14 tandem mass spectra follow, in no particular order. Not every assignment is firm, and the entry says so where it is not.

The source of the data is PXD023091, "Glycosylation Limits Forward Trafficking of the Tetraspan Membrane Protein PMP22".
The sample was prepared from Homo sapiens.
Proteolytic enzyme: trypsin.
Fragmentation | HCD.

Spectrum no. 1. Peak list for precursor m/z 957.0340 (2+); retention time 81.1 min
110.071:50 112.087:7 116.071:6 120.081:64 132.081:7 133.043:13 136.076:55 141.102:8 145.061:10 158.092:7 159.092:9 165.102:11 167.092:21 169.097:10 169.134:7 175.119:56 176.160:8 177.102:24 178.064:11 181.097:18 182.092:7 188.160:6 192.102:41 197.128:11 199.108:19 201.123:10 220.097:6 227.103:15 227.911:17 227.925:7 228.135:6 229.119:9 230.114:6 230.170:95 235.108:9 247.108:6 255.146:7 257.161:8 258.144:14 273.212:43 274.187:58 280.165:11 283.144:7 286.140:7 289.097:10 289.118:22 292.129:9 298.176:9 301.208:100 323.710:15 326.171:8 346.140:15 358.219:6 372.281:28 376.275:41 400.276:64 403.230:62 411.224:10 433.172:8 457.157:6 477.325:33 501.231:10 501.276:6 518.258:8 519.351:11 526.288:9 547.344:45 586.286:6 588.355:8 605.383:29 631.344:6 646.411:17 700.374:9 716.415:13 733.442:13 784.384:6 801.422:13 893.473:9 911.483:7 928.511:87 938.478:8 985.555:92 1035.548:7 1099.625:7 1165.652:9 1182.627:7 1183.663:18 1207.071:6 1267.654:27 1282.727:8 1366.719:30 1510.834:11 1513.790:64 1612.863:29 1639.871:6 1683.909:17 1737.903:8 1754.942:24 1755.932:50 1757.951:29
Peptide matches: {"[+229.1629]-AVFVD[-18.0106]LEPTVIDEVR": "45%", "[+229.1629]-AVFVDLE[-18.0106]PTVIDEVR": "40%"}
Observed mass: 1912.053 Da
Ion assignments (first sequence): y1 175.119, y2 274.187, y3 403.230, y4 518.258, y5 631.344, y8 928.511, y11 1267.654, y12 1366.719, y13 1513.790, y14 1612.863, b1 301.208, b2 400.276, b3 547.344, b4 646.411, b7 985.555, b9 1183.663, b10 1282.727, b12 1510.834, b13 1639.871, y1-NH3 158.092, y2-NH3 257.161, y4-NH3 501.231, y8-NH3 911.483, b9-H2O 1165.652, a1 273.212, a2 372.281, a3 519.351, int(PT-H2O) 181.097, int(PT) 199.108, int(TV) 201.123, int(EP) 227.103, int(ID) 229.119, int(PTV-H2O) 280.165, int(PTV) 298.176, int(PTVID) 526.288, R-NH3 immonium 112.087, F immonium 120.081, cleaved tag 230.170

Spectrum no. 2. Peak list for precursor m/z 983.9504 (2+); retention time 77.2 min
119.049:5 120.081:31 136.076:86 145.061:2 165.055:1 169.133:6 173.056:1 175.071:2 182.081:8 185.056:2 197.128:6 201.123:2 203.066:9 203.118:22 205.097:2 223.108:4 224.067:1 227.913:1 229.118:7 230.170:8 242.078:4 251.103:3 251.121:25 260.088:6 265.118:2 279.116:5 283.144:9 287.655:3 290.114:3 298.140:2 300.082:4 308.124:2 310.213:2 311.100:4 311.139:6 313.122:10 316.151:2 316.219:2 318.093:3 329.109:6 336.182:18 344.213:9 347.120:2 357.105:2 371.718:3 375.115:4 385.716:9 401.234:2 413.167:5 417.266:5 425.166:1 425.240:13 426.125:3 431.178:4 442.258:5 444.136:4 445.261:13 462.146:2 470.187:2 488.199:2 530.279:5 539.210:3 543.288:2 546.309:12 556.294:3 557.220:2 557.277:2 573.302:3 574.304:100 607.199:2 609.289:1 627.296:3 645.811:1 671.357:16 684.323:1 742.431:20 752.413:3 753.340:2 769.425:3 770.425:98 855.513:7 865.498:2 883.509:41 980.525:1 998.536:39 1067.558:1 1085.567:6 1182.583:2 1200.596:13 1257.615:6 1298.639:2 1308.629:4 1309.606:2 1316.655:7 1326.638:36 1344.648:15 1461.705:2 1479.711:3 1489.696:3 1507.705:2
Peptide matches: {"[+229.1629]-NTEPVLDSDGSYFMY": "99%"}
Elemental formula: C85[13C]4H128N17[15N]O30S; Observed mass: 1965.886 Da
Ion assignments: y1 182.081, y2 313.122, b1 344.213, b2 445.261, b3 574.304, b4 671.357, b5 770.425, b6 883.509, b7 998.536, b8 1085.567, b9 1200.596, b10 1257.615, b11 1344.648, b12 1507.705, b3-H2O 556.294, b3-NH3 557.277, b5-H2O 752.413, b6-H2O 865.498, b7-H2O 980.525, b8-H2O 1067.558, b9-H2O 1182.583, b11-H2O 1326.638, b12-H2O 1489.696, a1 316.219, a2 417.266, a3 546.309, a5 742.431, a6 855.513, a11 1316.655, a12 1479.711, int(GS) 145.061, int(PV-CO) 169.133, int(DG) 173.056, int(DS-CO) 175.071, int(DS-H2O) 185.056, int(PV) 197.128, int(LD-CO) 201.123, int(DS) 203.066, int(SY-CO) 223.108, int(LD) 229.118, int(SDG-H2O) 242.078, int(SY) 251.103, int(FM-CO) 251.121, int(SDG) 260.088, int(FM) 279.116, int(YF-CO) 283.144, int(GSY-H2O) 290.114, int(LDS-H2O) 298.140, int(DSD-H2O) 300.082, int(GSY) 308.124, int(PVL) 310.213, int(YF) 311.139, int(LDS) 316.151, int(DSD) 318.093, int(SDGS) 347.120, int(DSDG) 375.115, int(PVLD) 425.240, int(LDSD) 431.178, int(PVLDSD) 627.296, F immonium 120.081, Y immonium 136.076, cleaved tag 230.170

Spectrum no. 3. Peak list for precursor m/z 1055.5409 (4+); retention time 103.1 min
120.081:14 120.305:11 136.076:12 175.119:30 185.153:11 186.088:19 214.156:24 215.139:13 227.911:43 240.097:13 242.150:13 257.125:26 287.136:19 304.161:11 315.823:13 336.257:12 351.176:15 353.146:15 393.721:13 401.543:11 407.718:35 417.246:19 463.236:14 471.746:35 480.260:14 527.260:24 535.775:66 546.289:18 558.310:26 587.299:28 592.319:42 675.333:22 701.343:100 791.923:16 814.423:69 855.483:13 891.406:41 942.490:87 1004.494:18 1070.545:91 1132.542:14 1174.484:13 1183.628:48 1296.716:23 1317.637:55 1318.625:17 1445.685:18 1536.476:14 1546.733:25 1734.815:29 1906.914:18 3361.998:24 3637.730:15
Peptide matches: {"[+229.1629]-NNENLQQILTNATIMVVSVTASTTQGQQLSEEELER selected as M+1": "99%"}
Elemental formula: C173[13C]4H298N49[15N]O66S; Protein: U4/U6 small nuclear ribonucleoprotein Prp31 (PRPF31, Q8WWY3); Protein positions: 151-186; Observed mass: 4218.134 Da (M+1 peak)
Ion assignments: y1 175.119, y2 304.161, y3 417.246, y4 546.289, y5 675.333, y7 891.406, y8 1004.494, y9 1132.542, y11 1317.637, y12 1445.685, y13 1546.733, y15 1734.815, y17 1906.914, b3 587.299, b4 701.343, b5 814.423, b6 942.490, b7 1070.545, b8 1183.628, b9 1296.716, y2-NH3 287.136, int(NA) 186.088, int(LQ-CO) 214.156, int(LT) 215.139, int(LQ) 242.150, int(QQ) 257.125

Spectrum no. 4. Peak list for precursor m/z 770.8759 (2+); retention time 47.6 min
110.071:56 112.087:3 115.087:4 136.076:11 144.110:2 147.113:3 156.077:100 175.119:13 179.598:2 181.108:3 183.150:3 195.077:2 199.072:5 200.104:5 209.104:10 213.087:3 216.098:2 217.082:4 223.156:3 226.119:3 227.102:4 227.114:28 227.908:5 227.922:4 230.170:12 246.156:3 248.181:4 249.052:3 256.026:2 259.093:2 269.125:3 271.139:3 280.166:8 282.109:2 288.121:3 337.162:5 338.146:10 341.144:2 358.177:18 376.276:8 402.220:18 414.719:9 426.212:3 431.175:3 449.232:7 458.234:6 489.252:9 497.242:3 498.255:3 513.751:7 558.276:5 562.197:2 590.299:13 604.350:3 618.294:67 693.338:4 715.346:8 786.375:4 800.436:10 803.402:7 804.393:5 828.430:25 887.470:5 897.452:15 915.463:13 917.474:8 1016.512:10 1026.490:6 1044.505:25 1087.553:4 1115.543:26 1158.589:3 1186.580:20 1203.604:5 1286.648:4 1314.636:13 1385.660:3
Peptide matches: {"[+229.1629]-GDSEPLSEAAQAH": "99%"}
Elemental formula: C61[13C]4H102N17[15N]O25; Protein: E3 ubiquitin-protein ligase BRE1B (RNF40, O75150); Protein positions: 217-229; Observed mass: 1539.737 Da
Ion assignments: y1 156.077, y2 227.114, y4 426.212, y5 497.242, b2 402.220, b3 489.252, b4 618.294, b5 715.346, b6 828.430, b7 915.463, b8 1044.505, b9 1115.543, b10 1186.580, b11 1314.636, y2-H2O 209.104, y3-H2O 337.162, y3-NH3 338.146, b7-H2O 897.452, b8-H2O 1026.490, a4 590.299, a6 800.436, a7 887.470, a8 1016.512, a9 1087.553, a10 1158.589, a11 1286.648, int(SE-H2O) 199.072, int(AQ) 200.104, int(SE) 217.082, int(EP) 227.102, int(AAQ) 271.139, int(SEA) 288.121, int(PLSEA) 498.255, H immonium 110.071, cleaved tag 230.170

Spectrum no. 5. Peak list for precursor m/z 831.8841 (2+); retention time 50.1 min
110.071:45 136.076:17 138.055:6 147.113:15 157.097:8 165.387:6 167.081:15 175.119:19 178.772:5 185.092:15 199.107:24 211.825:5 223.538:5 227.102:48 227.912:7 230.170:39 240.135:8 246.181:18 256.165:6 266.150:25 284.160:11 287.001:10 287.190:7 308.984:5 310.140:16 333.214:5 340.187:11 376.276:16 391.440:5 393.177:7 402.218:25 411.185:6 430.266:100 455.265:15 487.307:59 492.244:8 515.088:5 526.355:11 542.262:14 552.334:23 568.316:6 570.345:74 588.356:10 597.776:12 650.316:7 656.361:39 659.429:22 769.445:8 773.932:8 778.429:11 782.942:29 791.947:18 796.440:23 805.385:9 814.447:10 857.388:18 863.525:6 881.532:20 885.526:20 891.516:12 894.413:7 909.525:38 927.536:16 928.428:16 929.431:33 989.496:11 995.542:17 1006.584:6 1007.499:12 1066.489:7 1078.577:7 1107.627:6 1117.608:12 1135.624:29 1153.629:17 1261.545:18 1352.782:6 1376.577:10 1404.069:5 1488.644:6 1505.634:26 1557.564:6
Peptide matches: {"[+229.1629]-GDYYEAHQMYR selected as M+1": "45%"}
Observed mass: 1661.754 Da (M+1 peak)
Ion assignments: y1 175.119, y6 805.385, b1 287.190, b2 402.218, b5 857.388, b6 928.428, H immonium 110.071, Y immonium 136.076, cleaved tag 230.170, b6 isotope 929.431

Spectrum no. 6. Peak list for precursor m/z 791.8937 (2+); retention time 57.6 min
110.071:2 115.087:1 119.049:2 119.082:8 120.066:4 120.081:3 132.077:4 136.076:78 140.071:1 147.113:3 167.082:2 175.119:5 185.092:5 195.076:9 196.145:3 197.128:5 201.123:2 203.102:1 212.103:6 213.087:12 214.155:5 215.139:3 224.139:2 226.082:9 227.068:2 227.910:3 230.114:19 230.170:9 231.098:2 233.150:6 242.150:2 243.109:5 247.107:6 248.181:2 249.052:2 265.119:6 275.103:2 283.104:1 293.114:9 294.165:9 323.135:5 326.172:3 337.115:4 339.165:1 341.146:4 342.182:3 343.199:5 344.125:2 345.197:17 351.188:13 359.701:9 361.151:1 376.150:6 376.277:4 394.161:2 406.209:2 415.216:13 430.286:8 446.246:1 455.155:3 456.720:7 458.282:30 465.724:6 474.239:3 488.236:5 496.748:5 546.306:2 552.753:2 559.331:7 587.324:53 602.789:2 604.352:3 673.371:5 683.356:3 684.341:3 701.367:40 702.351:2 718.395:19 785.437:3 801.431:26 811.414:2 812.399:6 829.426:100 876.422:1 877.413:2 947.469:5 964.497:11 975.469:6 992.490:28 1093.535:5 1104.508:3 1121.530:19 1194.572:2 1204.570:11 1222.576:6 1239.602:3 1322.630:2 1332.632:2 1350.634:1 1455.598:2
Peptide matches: {"[+229.1629]-DIENQYETQIT": "99%"}
Elemental formula: C65[13C]4H108N15[15N]O26; Protein: Keratin, type I cytoskeletal 9 (KRT9, P35527); Protein positions: 340-350; Observed mass: 1581.773 Da
Ion assignments: y1 120.066, y2 233.150, b1 345.197, b2 458.282, b3 587.324, b4 701.367, b5 829.426, b6 992.490, b7 1121.530, b8 1222.576, b9 1350.634, y2-H2O 215.139, y3-H2O 343.199, b4-H2O 683.356, b4-NH3 684.341, b5-H2O 811.414, b5-NH3 812.399, b6-NH3 975.469, b7-NH3 1104.508, b8-H2O 1204.570, b9-H2O 1332.632, a2 430.286, a3 559.331, a4 673.371, a5 801.431, a6 964.497, a7 1093.535, int(ET-CO) 203.102, int(TQ-H2O) 212.103, int(ET-H2O) 213.087, int(QI-CO) 214.155, int(TQ) 230.114, int(ET) 231.098, int(QI) 242.150, int(NQ) 243.109, int(YE-CO) 265.119, int(YE-H2O) 275.103, int(YE) 293.114, int(YET-H2O) 376.150, int(YET) 394.161, Y immonium 136.076, cleaved tag 230.170

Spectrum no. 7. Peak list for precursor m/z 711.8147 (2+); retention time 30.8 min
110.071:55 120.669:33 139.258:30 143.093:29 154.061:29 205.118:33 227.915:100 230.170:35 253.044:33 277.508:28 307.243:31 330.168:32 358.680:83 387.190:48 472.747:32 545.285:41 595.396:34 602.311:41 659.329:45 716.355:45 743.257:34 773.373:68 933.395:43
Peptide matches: {"[+229.1629]-SGGGGGGGGC[+57.0215]GGGGGVS": "90%"}
Elemental formula: C50[13C]4H88N19[15N]O23S; Protein: Keratin, type I cytoskeletal 10 (KRT10, P13645); Protein positions: 16-32; Observed mass: 1421.615 Da
Ion assignments: y2 205.118, b5 545.285, b6 602.311, b7 659.329, b8 716.355, b9 773.373, b10 933.395, cleaved tag 230.170

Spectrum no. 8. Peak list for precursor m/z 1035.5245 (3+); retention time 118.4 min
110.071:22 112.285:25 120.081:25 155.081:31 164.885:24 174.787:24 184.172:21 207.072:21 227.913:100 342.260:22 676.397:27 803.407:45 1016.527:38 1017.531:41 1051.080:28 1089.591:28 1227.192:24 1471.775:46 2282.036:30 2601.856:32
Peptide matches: {"[+229.1629]-DMAGAQAAAVALN[+0.9840]EEFLRNYFTDK[+229.1629]": "25%", "[+229.1629]-DMAGAQAAAVALNEEFLRN[+0.9840]YFTDK[+229.1629]": "15%"}
Observed mass: 3103.552 Da
Ion assignments (first sequence): y6 1016.527, b6 803.407, F immonium 120.081, y6 isotope 1017.531

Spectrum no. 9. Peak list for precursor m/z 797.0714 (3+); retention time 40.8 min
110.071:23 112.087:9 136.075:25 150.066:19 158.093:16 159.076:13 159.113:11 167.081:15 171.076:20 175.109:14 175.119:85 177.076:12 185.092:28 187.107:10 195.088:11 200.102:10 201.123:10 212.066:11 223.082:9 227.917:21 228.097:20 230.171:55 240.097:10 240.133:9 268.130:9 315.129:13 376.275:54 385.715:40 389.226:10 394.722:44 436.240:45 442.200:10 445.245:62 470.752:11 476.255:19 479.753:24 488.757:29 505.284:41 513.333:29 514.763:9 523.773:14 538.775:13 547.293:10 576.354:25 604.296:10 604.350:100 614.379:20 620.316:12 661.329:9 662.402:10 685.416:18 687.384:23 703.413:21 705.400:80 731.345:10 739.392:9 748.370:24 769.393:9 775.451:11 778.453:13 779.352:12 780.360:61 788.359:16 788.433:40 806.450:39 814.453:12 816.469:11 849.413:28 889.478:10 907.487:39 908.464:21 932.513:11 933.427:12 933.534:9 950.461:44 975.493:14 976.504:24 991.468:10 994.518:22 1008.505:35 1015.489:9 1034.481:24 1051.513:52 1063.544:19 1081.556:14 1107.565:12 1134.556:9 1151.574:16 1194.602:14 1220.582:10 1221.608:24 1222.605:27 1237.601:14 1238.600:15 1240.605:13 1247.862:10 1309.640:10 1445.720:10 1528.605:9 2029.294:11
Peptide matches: {"[+229.1629]-STSVTTTSSASVTTTSNASGR[+0.9840]R": "80%", "[+229.1629]-STSVTTTSSASVTTTSNASGRR[+0.9840]": "10%"}
Protein: Keratin, type I cytoskeletal 13 (KRT13, P13646); Protein positions: 430-451; Observed mass: 2388.192 Da
Ion assignments (first sequence): y1 175.119, y3 389.226, y4 476.255, y5 547.293, y6 661.329, y7 748.370, y8 849.413, y9 950.461, y10 1051.513, y12 1237.601, b3 505.284, b4 604.350, b5 705.400, b6 806.450, b7 907.487, b8 994.518, b9 1081.556, y1-NH3 158.093, y7-NH3 731.345, y9-NH3 933.427, y10-NH3 1034.481, y12-NH3 1220.582, b5-H2O 687.384, b6-H2O 788.433, b7-H2O 889.478, b8-H2O 976.504, b9-H2O 1063.544, b11-H2O 1221.608, a4 576.354, a6 778.453, R-NH3 immonium 112.087, cleaved tag 230.171, b11-H2O isotope 1222.605, y12 isotope 1238.600

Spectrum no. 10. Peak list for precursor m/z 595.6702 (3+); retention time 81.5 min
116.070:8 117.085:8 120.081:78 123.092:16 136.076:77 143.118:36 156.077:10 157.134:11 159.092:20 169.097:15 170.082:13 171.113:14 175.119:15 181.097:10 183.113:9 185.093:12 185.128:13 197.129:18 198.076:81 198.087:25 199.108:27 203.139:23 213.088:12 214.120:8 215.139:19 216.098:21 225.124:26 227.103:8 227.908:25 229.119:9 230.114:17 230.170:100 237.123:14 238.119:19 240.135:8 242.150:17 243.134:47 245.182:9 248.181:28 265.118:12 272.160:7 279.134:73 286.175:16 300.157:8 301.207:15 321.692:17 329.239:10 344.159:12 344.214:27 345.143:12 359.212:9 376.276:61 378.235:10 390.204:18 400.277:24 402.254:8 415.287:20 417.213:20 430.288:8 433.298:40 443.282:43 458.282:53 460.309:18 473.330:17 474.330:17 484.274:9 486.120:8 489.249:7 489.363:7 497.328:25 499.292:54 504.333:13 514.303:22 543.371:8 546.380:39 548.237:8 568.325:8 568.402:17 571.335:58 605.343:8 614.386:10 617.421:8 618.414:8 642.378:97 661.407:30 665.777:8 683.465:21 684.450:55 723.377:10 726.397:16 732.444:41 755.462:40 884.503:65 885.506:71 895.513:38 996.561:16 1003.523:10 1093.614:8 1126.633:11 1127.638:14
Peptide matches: {"[+229.1629]-NVQALEIELQSQLA": "99%"}
Elemental formula: C75[13C]4H134N19[15N]O26; Protein: Keratin, type I cytoskeletal 10 (KRT10, P13645); Protein positions: 371-384; Observed mass: 1783.989 Da
Ion assignments: y2 203.139, b1 344.214, b2 443.282, b3 571.335, b4 642.378, b5 755.462, b6 884.503, b8 1126.633, y2-H2O 185.128, a2 415.287, a4 614.386, cleaved tag 230.170, b6 isotope 885.506, b8 isotope 1127.638

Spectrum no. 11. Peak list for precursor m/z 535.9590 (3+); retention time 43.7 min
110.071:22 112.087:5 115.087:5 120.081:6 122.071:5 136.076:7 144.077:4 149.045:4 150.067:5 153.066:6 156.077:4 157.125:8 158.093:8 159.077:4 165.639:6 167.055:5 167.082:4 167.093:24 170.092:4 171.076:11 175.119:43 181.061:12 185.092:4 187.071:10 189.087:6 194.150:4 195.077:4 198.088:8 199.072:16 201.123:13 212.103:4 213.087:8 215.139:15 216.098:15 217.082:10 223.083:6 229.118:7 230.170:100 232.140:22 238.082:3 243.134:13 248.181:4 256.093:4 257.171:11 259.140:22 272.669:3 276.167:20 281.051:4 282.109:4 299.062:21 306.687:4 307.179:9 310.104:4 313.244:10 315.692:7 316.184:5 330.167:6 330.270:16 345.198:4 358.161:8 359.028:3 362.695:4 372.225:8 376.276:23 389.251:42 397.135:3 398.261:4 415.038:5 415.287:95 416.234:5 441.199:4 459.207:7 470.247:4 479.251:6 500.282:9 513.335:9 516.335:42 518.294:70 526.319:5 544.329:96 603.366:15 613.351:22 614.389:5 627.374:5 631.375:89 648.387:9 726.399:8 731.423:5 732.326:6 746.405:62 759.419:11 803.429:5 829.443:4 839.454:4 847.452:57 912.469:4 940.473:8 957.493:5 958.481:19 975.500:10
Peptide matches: {"K[+229.1629]GESQTDIEITR": "95%"}
Elemental formula: C64[13C]4H117N18[15N]O25; Protein: T-complex protein 1 subunit gamma (CCT3, P49368); Protein positions: 249-260; Observed mass: 1604.855 Da
Ion assignments: y1 175.119, y2 276.167, y3 389.251, y4 518.294, y5 631.375, y6 746.405, y7 847.452, b2 415.287, b3 544.329, b3++ 272.669, b4++ 316.184, b5 759.419, b7 975.500, y1-NH3 158.093, y2-NH3 259.140, y3-NH3 372.225, y4-H2O 500.282, y7-H2O 829.443, b2-NH3 398.261, b3-H2O 526.319, b4-H2O 613.351, b4-H2O++ 307.179, b7-H2O 957.493, b7-H2O++ 479.251, a1 330.270, a3 516.335, a5 731.423, int(GE-CO) 159.077, int(GE) 187.071, int(ES-CO) 189.087, int(SQ-H2O) 198.088, int(ES-H2O) 199.072, int(DI-CO) 201.123, int(IT) 215.139, int(SQ) 216.098, int(ES) 217.082, int(DI) 229.118, int(IE) 243.134, int(TDI) 330.167, int(DIE) 358.161, int(TDIE) 459.207, R-NH3 immonium 112.087, cleaved tag 230.170

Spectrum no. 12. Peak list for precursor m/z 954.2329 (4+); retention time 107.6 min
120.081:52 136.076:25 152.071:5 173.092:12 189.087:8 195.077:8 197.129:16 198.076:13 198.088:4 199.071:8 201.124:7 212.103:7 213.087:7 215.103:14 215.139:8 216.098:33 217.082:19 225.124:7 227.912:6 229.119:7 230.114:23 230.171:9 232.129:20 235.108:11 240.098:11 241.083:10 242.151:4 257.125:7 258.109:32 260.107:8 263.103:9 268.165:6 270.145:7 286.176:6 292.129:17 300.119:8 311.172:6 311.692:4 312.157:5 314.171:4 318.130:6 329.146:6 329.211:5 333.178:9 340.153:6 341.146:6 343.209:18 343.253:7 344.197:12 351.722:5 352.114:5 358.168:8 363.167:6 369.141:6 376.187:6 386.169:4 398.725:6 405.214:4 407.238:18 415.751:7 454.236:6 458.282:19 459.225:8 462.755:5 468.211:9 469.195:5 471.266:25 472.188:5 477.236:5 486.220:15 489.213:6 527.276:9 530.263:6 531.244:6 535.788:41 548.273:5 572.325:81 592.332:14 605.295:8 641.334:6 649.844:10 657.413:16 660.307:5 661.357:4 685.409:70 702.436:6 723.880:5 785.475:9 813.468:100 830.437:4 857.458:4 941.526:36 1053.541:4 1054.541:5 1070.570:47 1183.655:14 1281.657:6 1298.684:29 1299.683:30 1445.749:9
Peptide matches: {"[+229.1629]-IDGGITGNMRQEAIDRFNAPGAQQFC[+57.0215]FLLSTR selected as M+1": "30%", "[+229.1629]-IDGGITGNMRQEAIDRFN[+0.9840]APGAQQFC[+57.0215]FLLSTR": "10%", "[+229.1629]-IDGGITGN[+0.9840]MRQEAIDRFNAPGAQQFC[+57.0215]FLLSTR": "5%"}
Observed mass: 3812.902 Da (M+1 peak)
Ion assignments (first sequence): b1 343.253, b2 458.282, b4 572.325, b5 685.409, y5-H2O++ 286.176, y10-H2O 1281.657, y10-H2O++ 641.334, b9-H2O 1070.570, a5 657.413, int(GAQ) 257.125, int(EAI) 314.171, int(QEA) 329.146, F immonium 120.081, cleaved tag 230.171

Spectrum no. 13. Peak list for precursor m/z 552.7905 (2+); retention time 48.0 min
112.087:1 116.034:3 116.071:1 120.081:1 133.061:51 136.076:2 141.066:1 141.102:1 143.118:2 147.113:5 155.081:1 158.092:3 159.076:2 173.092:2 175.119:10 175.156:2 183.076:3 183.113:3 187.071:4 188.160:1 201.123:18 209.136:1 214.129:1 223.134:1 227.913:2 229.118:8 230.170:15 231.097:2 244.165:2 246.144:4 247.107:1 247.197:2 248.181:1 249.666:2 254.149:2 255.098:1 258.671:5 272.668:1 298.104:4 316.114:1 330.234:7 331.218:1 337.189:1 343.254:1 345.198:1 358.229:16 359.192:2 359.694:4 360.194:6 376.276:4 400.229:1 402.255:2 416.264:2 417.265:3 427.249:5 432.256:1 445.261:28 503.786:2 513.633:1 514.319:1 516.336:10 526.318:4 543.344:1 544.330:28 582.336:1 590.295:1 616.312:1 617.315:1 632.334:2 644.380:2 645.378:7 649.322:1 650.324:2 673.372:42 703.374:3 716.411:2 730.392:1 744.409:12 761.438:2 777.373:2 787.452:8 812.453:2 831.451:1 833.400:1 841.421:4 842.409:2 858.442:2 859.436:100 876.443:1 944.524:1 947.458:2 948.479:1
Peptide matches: {"[+229.1629]-QSVEADIN": "99%"}
Elemental formula: C43[13C]4H78N11[15N]O18; Observed mass: 1103.566 Da
Ion assignments: y1 133.061, y2 246.144, b1 358.229, b2 445.261, b3 544.330, b4 673.372, b5 744.409, b6 859.436, y1-NH3 116.034, y2-NH3 229.118, b2-H2O 427.249, b3-H2O 526.318, b6-H2O 841.421, b6-NH3 842.409, a1 330.234, a2 417.265, a3 516.336, a4 645.378, a5 716.411, int(AD-CO) 159.076, int(AD) 187.071, int(EAD-H2O) 298.104, int(EAD) 316.114, cleaved tag 230.170

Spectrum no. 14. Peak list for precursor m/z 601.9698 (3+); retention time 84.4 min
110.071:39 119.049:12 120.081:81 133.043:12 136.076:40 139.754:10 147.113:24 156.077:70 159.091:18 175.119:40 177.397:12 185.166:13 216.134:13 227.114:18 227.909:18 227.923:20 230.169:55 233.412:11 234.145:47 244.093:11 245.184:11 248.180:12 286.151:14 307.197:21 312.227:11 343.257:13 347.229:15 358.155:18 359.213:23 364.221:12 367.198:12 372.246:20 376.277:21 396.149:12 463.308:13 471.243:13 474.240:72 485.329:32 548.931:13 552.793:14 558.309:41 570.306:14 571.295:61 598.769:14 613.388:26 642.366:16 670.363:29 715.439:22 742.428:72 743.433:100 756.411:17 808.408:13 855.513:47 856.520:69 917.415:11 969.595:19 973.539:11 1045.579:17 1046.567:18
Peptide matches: {"[+229.1629]-EDPVSC[+57.0215]AFVVLMAH": "99%"}
Elemental formula: C77[13C]4H127N18[15N]O23S2; Protein: Caspase-14 (CASP14, P31944); Protein positions: 76-89; Observed mass: 1802.888 Da
Ion assignments: y1 156.077, y2 227.114, y3 358.155, y4 471.243, y5 570.306, b1 359.213, b2 474.240, b3 571.295, b4 670.363, b6 917.415, a4 642.366, int(VVL) 312.227, H immonium 110.071, F immonium 120.081, C(cam) immonium 133.043, cleaved tag 230.169